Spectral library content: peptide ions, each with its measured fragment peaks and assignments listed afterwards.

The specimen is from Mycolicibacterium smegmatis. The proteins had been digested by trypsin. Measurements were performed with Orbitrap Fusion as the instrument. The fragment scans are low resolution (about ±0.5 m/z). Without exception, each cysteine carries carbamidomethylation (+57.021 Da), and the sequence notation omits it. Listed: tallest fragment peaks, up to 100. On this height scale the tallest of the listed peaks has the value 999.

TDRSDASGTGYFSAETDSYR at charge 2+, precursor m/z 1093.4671
129.18[158]
130.02[129]
136.06[143] = immonium Y
146.94[136]
158.13[215] = y1-NH3
159.05[133]
175.15[914] = y1
185.09[175]
193.19[314]
218.18[178]
232.11[320]
262.58[208]
270.07[170]
272.14[292]
297.09[250]
316.14[159]
330.14[211]
338.28[146] = y2
347.15[197]
354.22[185]
373.33[154] = b3
385.10[213]
410.21[356]
411.19[184]
415.34[272]
425.18[999] = y3
432.03[153]
443.20[157] = b4-NH3
462.18[287]
463.87[128]
492.25[157]
514.34[149]
515.30[134]
523.10[155]
534.87[158]
535.99[174]
565.31[194]
570.73[162]
575.17[376] = b5
581.46[144]
589.47[190]
599.19[147]
634.10[150]
641.25[325] = y5
654.18[181]
659.16[197]
671.21[172]
672.28[202]
689.25[230]
695.05[289]
702.49[163]
721.39[176]
763.26[183]
770.66[552]
771.72[290]
774.97[361]
782.10[313]
789.43[229]
802.27[220]
827.31[209]
834.44[194]
841.51[202] = y7
851.50[271]
865.39[429]
870.81[265]
887.53[229]
894.49[326]
911.60[200]
937.31[266]
941.71[209]
974.75[238]
985.63[871] = y18++
988.50[354]
994.53[361]
996.49[327]
1006.51[309] = b19++
1029.55[352]
1044.37[317]
1045.54[316]
1071.50[610]
1075.68[416] = y9
1084.71[644] = precursor-H2O++
1109.02[348]
1111.61[193] = b11
1161.63[205]
1171.82[179]
1179.58[801]
1180.51[606]
1181.56[555]
1189.71[268]
1198.73[241]
1231.03[153]
1255.03[135]
1258.85[147]
1267.83[145]
1276.81[133]
1290.70[133]
1295.76[211]
1330.73[129]
1334.83[136]
P(correct): 99%

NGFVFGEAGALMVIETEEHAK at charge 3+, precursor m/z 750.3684
120.23[184]
121.12[100]
129.09[128] = y1-H2O
129.99[84]
136.04[75]
144.11[83] = a2
155.09[67] = b2-NH3
157.15[78]
159.16[72]
169.07[61]
171.24[87]
172.11[361] = b2
173.08[293]
177.10[54]
183.14[69]
185.22[121]
187.12[137]
200.22[60] = y2-H2O
201.18[196]
203.15[54]
205.08[155]
213.17[88]
214.14[65]
215.13[94]
217.13[58]
219.18[149]
227.10[68]
231.14[64]
240.07[58]
243.16[77]
244.12[60]
247.15[103]
258.12[165]
260.01[160]
302.15[147] = b3-NH3
313.29[95]
319.13[999] = b3
320.14[182]
330.23[101]
334.08[112]
355.16[273] = y3
373.08[107]
386.05[81]
405.26[110]
418.19[109] = b4
424.30[80]
425.19[63]
442.13[75]
444.17[108]
484.24[84] = y4
486.26[76]
488.21[82]
499.36[88]
530.22[101]
533.17[85]
541.38[54]
564.24[62]
568.62[56]
596.37[64]
607.94[84]
613.33[107] = y5
614.29[63]
630.11[98]
643.27[67]
647.26[62] = b13++
661.93[59]
701.12[78]
711.01[71]
714.33[177] = y6
715.38[65] = y6 M+1
739.21[70]
744.28[156]
745.35[87]
778.55[53]
802.48[72]
829.69[72]
833.42[77]
843.34[209] = y7
844.26[141] = y7 M+1
858.54[62]
866.62[59]
895.57[57]
929.99[66]
935.66[81]
936.49[55]
956.46[333] = y8
957.49[250] = y8 M+1
958.50[119]
1012.39[57]
1040.42[61]
1050.59[55]
1055.53[368] = y9
1056.59[222] = y9 M+1
1085.46[58]
1186.55[281] = y10
1187.54[145] = y10 M+1
1188.52[62]
1299.69[145] = y11
1300.68[125] = y11 M+1
1301.63[71]
P(correct): 99%

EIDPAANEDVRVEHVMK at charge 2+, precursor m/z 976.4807
129.17[118] = y1-H2O
130.10[59]
141.11[33]
147.21[86] = y1
158.99[21]
169.14[73]
175.19[83]
185.16[47]
186.11[32]
197.12[117]
198.13[24]
203.11[30]
209.15[32]
213.10[46]
215.20[170] = a2
216.33[39]
225.18[78] = b2-H2O
232.21[24]
237.09[54]
240.13[55]
243.14[38] = b2
278.20[171] = y2
279.12[36]
284.21[52]
340.19[110] = b3-H2O
341.21[34]
354.18[48]
355.23[46]
358.14[27] = b3
377.31[96] = y3
384.13[28]
396.26[24]
436.19[42]
437.17[76] = b4-H2O
452.18[25]
457.30[21]
487.20[29]
499.34[42] = y8++
508.26[49] = b5-H2O
514.34[92] = y4
515.32[28] = y4 M+1
526.28[34] = b5
531.25[72]
541.33[27]
595.91[93]
597.14[93]
598.29[93]
599.35[60]
601.47[45]
610.08[366]
610.93[59]
645.62[75]
659.63[257]
667.25[112]
668.21[87]
672.57[39]
711.22[40]
717.09[104]
725.01[83]
734.23[89]
779.83[114]
788.67[219]
789.46[90]
790.11[80]
798.36[999] = y14++
814.54[69]
838.57[90]
844.17[65]
855.65[142] = y15++
870.66[85]
903.62[75]
912.13[62]
913.13[64]
920.66[202]
945.23[65]
967.85[158] = precursor-H2O++
968.54[79]
997.55[108] = y8
998.63[69] = y8 M+1
1067.60[23]
1078.61[24]
1081.54[78]
1082.62[40]
1089.59[45]
1095.57[30] = y9-NH3
1096.67[25] = y9-NH3 M+1
1112.63[37] = y9
1127.81[24]
1149.57[23]
1219.82[29]
1241.68[25] = y10
1242.67[23] = y10 M+1
1289.71[33]
1291.59[25] = b12-H2O
1317.75[39]
1318.64[27]
1343.79[22]
1355.78[49] = y11
1356.68[47] = y11 M+1
1427.72[21]
P(correct): 99%